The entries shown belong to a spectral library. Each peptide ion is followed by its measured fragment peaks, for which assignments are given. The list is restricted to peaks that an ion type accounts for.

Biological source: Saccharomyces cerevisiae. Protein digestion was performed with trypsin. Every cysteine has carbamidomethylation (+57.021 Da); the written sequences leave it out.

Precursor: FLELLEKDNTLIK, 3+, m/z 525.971
147.113 28 y1
197.128 5 TL-18 internal
199.181 8 LL-28 internal
215.139 40 TL internal
225.124 5 LE-18 internal
227.175 8 LL internal
233.165 100 a2
240.135 7 EK-18 internal
243.134 46 LE internal
258.149 6 EK internal
260.197 19 y2
261.160 27 b2
356.220 17 LEL internal
373.280 4 y3
390.206 7 b3
444.212 4 DNTL internal
471.772 4 y8-18^2
480.772 5 y8^2
537.316 25 y9^2
588.381 11 y5
593.860 25 y10^2
649.376 26 y11-18^2
658.380 36 y11^2
685.391 7 y6-18
703.403 22 y6
714.924 26 y12^2
831.501 30 y7
942.531 7 y8-18
943.500 10 y8-17
960.544 41 y8
1073.631 20 y9
1169.660 5 y10-17
1186.694 8 y10
Reliability: very high, 99%

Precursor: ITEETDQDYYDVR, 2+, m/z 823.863
136.075 4 Imm-Y
175.119 22 y1
187.144 19 a2
197.128 27 b2-18
203.102 12 TE-28 internal
213.086 9 TE-18 internal
215.139 12 b2
231.097 21 TE internal
241.082 7 EE-18 internal
257.160 4 y2-17
259.093 7 EE internal
274.187 100 y2
326.171 18 b3-18
342.130 7 TEE-18 internal
360.142 12 TEE internal
389.216 9 y3
552.278 13 y4
715.341 40 y5
830.367 25 y6
941.401 18 y7-17
958.427 35 y7
1073.452 34 y8
1174.501 44 y9
1285.531 9 y10-18
1303.540 31 y10
1414.579 5 y11-18
1415.566 5 y11-17
1432.581 19 y11
1533.636 9 y12
Reliability: very high, 99%